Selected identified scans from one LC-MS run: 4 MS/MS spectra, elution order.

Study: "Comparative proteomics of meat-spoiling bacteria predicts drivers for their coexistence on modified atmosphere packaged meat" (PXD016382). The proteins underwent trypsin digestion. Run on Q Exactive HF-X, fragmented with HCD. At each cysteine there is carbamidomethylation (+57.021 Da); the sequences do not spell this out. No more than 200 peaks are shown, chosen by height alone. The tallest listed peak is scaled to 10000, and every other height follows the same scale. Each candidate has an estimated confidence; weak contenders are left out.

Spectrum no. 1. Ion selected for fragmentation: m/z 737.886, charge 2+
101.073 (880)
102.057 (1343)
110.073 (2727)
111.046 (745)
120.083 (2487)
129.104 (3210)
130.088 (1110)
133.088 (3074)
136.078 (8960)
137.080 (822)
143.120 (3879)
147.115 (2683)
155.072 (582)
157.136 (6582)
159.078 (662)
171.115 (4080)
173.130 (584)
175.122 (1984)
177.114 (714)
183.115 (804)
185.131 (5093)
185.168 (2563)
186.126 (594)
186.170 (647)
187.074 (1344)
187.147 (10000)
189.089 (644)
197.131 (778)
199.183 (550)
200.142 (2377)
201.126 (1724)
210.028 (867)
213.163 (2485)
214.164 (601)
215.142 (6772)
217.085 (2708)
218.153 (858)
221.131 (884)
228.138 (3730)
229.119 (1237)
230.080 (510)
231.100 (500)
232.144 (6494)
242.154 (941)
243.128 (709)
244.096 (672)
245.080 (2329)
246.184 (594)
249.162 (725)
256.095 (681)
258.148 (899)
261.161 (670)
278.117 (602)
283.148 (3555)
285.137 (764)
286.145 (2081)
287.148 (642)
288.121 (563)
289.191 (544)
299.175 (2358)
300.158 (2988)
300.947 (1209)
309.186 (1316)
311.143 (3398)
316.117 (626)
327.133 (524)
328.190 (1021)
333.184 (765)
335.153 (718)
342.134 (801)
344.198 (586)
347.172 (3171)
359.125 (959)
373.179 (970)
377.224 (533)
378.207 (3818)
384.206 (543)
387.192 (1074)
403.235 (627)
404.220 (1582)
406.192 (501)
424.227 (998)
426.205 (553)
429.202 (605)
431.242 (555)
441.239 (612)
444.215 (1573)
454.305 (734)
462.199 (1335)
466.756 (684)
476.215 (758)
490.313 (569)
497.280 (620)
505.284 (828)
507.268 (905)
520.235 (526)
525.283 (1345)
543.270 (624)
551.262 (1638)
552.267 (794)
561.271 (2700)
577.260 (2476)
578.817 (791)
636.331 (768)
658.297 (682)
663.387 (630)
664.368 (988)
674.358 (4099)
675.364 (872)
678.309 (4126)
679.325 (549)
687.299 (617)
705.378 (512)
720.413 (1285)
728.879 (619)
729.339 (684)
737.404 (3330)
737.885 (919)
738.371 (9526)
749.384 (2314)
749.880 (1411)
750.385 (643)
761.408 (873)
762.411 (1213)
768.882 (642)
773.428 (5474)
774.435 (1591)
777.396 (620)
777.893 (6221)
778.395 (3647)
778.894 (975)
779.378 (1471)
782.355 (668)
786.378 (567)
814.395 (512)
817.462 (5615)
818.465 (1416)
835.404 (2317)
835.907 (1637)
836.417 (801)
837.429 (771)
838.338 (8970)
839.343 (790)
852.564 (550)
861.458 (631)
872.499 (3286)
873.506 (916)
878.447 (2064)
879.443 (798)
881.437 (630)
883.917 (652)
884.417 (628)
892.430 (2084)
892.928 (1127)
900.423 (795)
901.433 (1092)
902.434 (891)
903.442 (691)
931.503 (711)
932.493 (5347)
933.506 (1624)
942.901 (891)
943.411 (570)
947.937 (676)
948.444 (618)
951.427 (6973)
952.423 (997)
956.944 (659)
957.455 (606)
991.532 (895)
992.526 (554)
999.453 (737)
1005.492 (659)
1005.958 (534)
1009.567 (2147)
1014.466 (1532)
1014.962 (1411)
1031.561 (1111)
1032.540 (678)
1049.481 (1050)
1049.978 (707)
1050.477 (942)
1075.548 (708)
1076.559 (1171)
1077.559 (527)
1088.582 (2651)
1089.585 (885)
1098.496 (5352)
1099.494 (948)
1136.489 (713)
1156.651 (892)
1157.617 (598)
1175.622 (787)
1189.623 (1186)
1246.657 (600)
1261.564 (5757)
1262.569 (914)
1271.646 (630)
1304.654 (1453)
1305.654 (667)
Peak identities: 147.12 y1 +K | 246.18 y2 +V | 377.22 y3 +M | 490.31 y4 +L | 720.41 y6 +TE | 817.46 y7 +P | 932.49 y8 +D | 1031.56 y9 +V | 1088.58 y10 +G | 1189.62 y11 +T | 1304.65 y12 +D | 171.12 b2 +VA | 286.15 b3 +D | 387.19 b4 +T | 444.22 b5 +G | 129.10 y1-18 | 130.09 y1-17 | 426.21 b5-18 | 143.12 a2 | 258.15 a3 | 728.88 precursor-18^2 | 737.89 precursor^2 | 102.06 imm E | 287.15 b3+i | 818.47 y7+i | 1089.59 y10+i | 1305.65 y12+i
Assignment: VADTGVDPTELMVK (90%)
Calculated monoisotopic mass: 1473.7385 Da | Bond coverage: 11 of 13 | Neutral mass: 1473.757 Da
Probably mixed in: LGEHNIDVLEGNEQFINAAK, charge 3, m/z 737.72; its peaks: 218.15 y2 | 289.19 y3 | 300.16 b3 | 403.24 y4 | 551.26 b5 | 779.38 b7 | 878.45 b8 | 991.53 b9

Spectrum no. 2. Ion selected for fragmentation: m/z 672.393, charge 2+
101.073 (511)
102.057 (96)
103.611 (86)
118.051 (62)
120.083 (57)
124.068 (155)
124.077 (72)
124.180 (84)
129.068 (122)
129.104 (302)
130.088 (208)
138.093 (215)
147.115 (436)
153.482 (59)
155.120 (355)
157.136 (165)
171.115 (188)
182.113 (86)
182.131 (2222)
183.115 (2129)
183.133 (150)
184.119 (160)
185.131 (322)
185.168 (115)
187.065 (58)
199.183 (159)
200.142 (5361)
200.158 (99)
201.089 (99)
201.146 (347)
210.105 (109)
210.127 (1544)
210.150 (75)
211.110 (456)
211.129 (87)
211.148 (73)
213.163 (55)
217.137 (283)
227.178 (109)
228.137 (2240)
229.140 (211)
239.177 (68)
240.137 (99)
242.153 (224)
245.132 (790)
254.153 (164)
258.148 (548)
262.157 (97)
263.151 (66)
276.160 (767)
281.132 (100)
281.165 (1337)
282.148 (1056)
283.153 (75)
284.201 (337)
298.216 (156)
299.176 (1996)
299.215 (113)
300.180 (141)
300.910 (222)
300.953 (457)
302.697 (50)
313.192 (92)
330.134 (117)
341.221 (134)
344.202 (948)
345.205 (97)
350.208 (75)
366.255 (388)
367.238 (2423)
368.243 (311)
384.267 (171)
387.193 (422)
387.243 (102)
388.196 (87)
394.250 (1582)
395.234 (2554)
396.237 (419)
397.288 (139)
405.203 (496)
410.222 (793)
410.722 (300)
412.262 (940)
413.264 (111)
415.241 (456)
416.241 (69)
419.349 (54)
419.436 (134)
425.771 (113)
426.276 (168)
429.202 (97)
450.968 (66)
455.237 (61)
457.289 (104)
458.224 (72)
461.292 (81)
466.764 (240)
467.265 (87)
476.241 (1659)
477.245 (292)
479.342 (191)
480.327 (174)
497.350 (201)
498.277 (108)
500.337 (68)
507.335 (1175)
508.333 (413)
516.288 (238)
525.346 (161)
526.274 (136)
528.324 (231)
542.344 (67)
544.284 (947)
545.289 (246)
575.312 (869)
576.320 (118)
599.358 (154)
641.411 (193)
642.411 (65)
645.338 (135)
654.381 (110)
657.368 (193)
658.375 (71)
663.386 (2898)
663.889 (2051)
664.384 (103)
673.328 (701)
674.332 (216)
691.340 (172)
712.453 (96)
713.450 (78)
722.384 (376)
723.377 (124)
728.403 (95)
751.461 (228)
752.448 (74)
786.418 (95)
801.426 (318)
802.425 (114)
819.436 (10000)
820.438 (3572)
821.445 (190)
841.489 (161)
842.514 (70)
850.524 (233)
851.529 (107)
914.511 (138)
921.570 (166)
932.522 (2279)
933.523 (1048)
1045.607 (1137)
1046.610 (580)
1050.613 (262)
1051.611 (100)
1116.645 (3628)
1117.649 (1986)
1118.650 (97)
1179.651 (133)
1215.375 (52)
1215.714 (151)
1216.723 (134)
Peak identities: 147.12 y1 +K | 276.16 y2 +E | 405.20 y3 +E | 476.24 y4 +A | 575.31 y5 +V | 722.38 y6 +F | 819.44 y7 +P | 410.22 y7^2 | 932.52 y8 +L | 466.76 y8^2 | 1045.61 y9 +L | 1116.65 y10 +A | 1215.71 y11 +V | 228.14 b2 +QV | 299.18 b3 +A | 412.26 b4 +L | 525.35 b5 +L | 129.10 y1-18 | 130.09 y1-17 | 258.15 y2-18 | 387.19 y3-18 | 801.43 y7-18 | 914.51 y8-18 | 599.36 y11-18^2 | 210.13 b2-18 | 211.11 b2-17 | 281.17 b3-18 | 282.15 b3-17 | 394.25 b4-18 | 395.23 b4-17 | 507.34 b5-18 | 751.46 b7-18 | 752.45 b7-17 | 850.52 b8-18 | 921.57 b9-18 | 1050.61 b10-18 | 1179.65 b11-18 | 101.07 a1 | 200.14 a2 | 384.27 a4 | 497.35 a5 | 663.39 precursor-18^2 | 157.14 internal AL-28 | 171.12 internal VA | 185.13 internal AL | 199.18 internal LL-28 | 201.09 internal AE | 211.15 internal LP | 217.14 internal PF-28 | 227.18 internal LL | 245.13 internal PF | 284.20 internal VAL | 298.22 internal ALL | 330.13 internal AEE | 344.20 internal PFV | 397.29 internal VALL | 415.24 internal PFVA | 429.20 internal VAEE | 457.29 internal LPFV | 544.28 internal PFVAE | 673.33 internal PFVAEE | 102.06 imm E | 120.08 imm F | 201.15 a2+i | 211.13 b2-18+i | 229.14 b2+i | 283.15 b3-17+i | 300.18 b3+i | 345.21 internal PFV+i | 388.20 y3-18+i | 396.24 b4-17+i | 410.72 y7^2+i | 413.26 b4+i | 416.24 internal PFVA+i | 467.27 y8^2+i | 477.25 y4+i | 545.29 internal PFVAE+i | 576.32 y5+i | 663.89 precursor-18^2+i | 664.38 precursor-18^2+2i | 674.33 internal PFVAEE+i | 802.43 y7-18+i | 820.44 y7+i | 821.45 y7+2i | 851.53 b8-18+i | 933.52 y8+i | 1046.61 y9+i | 1051.61 b10-18+i | 1117.65 y10+i | 1118.65 y10+2i | 1216.72 y11+i
Assignment: QVALLPFVAEEK (99%)
Calculated monoisotopic mass: 1342.7497 Da | Bond coverage: 11 of 11 | Neutral mass: 1342.771 Da

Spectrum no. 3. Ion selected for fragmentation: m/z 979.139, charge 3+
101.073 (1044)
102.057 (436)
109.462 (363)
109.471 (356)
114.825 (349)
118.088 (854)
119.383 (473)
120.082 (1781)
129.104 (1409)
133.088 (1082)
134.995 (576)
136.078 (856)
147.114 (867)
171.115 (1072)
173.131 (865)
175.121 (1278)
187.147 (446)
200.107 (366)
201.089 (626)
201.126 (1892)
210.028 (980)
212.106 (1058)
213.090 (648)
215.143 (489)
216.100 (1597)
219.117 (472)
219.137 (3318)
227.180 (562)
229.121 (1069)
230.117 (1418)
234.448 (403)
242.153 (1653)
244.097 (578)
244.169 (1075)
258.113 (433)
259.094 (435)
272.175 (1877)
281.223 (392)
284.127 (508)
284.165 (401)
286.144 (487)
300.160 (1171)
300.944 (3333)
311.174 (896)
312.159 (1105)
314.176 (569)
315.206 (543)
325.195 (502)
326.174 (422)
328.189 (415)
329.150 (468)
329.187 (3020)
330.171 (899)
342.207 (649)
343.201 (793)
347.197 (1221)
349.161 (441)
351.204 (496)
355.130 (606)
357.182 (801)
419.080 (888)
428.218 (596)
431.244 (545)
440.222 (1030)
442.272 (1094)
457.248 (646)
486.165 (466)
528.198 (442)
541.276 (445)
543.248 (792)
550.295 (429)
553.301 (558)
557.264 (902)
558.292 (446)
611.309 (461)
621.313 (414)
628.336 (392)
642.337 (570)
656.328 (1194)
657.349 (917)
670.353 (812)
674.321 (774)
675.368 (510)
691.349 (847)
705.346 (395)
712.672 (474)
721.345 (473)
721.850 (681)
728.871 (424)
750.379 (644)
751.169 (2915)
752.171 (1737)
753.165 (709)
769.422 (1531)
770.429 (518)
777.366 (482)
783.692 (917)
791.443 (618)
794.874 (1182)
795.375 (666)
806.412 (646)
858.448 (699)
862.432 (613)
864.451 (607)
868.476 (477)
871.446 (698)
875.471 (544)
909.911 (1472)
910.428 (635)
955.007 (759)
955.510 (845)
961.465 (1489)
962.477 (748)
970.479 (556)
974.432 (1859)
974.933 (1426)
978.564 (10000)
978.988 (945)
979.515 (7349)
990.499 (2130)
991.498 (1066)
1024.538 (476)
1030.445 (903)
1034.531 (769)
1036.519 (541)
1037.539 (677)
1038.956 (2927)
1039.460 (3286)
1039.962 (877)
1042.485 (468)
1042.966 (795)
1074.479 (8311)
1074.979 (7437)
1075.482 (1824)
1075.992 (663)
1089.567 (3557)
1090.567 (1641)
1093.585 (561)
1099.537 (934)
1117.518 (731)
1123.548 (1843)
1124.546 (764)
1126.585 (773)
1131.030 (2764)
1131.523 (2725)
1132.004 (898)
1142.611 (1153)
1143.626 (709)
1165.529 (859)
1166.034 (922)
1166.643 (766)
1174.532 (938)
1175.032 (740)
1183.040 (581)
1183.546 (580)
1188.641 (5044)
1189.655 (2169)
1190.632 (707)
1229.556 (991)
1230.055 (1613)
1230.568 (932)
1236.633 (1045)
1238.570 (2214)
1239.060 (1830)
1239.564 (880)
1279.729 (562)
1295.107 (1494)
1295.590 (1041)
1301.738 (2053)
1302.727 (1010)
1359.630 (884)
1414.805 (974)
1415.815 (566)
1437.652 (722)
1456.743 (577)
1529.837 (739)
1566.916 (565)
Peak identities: 118.09 y1 +V | 219.14 y2 +T | 347.20 y3 +Q | 675.37 y6 +SQL | 1183.04 y20^2 | 229.12 b2 +DL | 286.14 b3 +G | 357.18 b4 +A | 1126.59 b10 | 621.31 b11^2 +D | 721.35 b13^2 +EA | 794.87 b14^2 +M[Oxidation] | 909.91 b16^2 +TE | 974.43 b17^2 +E | 1038.96 b18^2 +E | 1074.48 b19^2 +A | 1131.03 b20^2 +I | 1174.53 b21^2 +S | 1238.57 b22^2 +Q | 1295.11 b23^2 +L | 329.19 y3-18 | 330.17 y3-17 | 442.27 y4-18 | 440.22 b5-18 | 553.30 b6-18 | 1030.45 b18-17^2 | 1165.53 b21-18^2 | 1229.56 b22-18^2 | 201.13 a2 | 212.11 internal GAT-18 | 230.12 internal GAT | 242.15 internal LGA | 314.18 internal EAI | 343.20 internal LQT | 457.25 internal SQLQ | 101.07 imm Q | 102.06 imm E | 120.08 imm F | 721.85 b13^2+i | 795.38 b14^2+i | 974.93 b17^2+i | 1039.46 b18^2+i | 1039.96 b18^2+2i | 1074.98 b19^2+i | 1075.48 b19^2+2i | 1075.99 b19^2+3i | 1131.52 b20^2+i | 1166.03 b21-18^2+i | 1175.03 b21^2+i | 1183.55 y20^2+i | 1230.06 b22-18^2+i
Assignment: DLGATIHRFDDEAM[Oxidation]TEEEAISQLQTV (98%)
Calculated monoisotopic mass: 2934.3553 Da | Bond coverage: 18 of 25 | Neutral mass: 2934.395 Da

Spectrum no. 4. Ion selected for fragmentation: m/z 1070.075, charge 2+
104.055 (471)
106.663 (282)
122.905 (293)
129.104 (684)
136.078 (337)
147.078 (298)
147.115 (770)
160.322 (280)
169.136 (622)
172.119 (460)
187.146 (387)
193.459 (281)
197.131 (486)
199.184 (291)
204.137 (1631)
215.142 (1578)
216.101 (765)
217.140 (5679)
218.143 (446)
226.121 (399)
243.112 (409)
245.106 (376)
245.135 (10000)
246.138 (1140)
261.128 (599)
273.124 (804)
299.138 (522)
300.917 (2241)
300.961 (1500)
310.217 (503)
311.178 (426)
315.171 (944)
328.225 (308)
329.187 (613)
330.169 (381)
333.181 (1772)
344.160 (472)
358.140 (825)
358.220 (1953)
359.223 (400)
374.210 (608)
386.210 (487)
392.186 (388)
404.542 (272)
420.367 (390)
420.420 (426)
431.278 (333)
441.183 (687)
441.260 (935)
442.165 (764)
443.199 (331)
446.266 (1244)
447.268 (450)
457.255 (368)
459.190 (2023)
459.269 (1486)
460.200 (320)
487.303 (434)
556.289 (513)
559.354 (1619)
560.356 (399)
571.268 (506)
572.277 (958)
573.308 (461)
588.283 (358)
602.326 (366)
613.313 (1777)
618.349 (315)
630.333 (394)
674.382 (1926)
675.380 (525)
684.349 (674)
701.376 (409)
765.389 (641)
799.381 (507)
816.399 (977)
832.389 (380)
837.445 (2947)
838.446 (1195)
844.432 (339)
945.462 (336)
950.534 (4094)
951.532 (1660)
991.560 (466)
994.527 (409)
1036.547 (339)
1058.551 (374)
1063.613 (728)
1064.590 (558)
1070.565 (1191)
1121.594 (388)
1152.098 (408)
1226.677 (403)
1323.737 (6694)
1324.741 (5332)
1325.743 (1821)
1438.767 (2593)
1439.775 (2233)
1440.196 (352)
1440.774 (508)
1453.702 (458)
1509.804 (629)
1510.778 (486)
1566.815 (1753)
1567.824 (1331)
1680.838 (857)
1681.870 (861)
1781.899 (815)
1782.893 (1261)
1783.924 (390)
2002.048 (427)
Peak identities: 147.12 y1 +K | 204.14 y2 +G | 333.18 y3 +E | 446.27 y4 +L | 559.35 y5 +L | 674.38 y6 +D | 837.45 y7 +Y | 950.53 y8 +L | 1063.61 y9 +I | 1226.68 y10 +Y | 1323.74 y11 +P | 1438.77 y12 +D | 1509.80 y13 +A | 1566.82 y14 +G | 1781.90 y16 +TN | 245.14 b2 +ML | 358.22 b3 +I | 459.27 b4 +T | 573.31 b5 +N | 630.33 b6 +G | 701.38 b7 +A | 816.40 b8 +D | 129.10 y1-18 | 315.17 y3-18 | 441.26 b4-18 | 556.29 b5-17 | 613.31 b6-17 | 684.35 b7-17 | 799.38 b8-17 | 217.14 a2 | 187.15 internal IT-28 | 197.13 internal IT-18 | 215.14 internal IT | 216.10 internal TN | 243.11 internal NGA | 261.13 internal PY | 273.12 internal TNG | 310.22 internal LIT-18 | 311.18 internal ITN-18 | 328.23 internal LIT | 329.19 internal ITN | 344.16 internal TNGA | 358.14 internal NGAD | 374.21 internal PYI | 386.21 internal ITNG | 392.19 internal LYD | 765.39 internal PYILYD | 104.06 imm M | 136.08 imm Y | 218.14 a2+i | 246.14 b2+i | 359.22 b3+i | 447.27 y4+i | 560.36 y5+i | 675.38 y6+i | 838.45 y7+i | 951.53 y8+i | 1324.74 y11+i | 1325.74 y11+2i | 1439.78 y12+i | 1440.77 y12+2i | 1567.82 y14+i | 1782.89 y16+i
Assignment: MLITNGADPYILYDLLEGK (99%)
Calculated monoisotopic mass: 2138.0969 Da | Bond coverage: 17 of 18 | Neutral mass: 2138.135 Da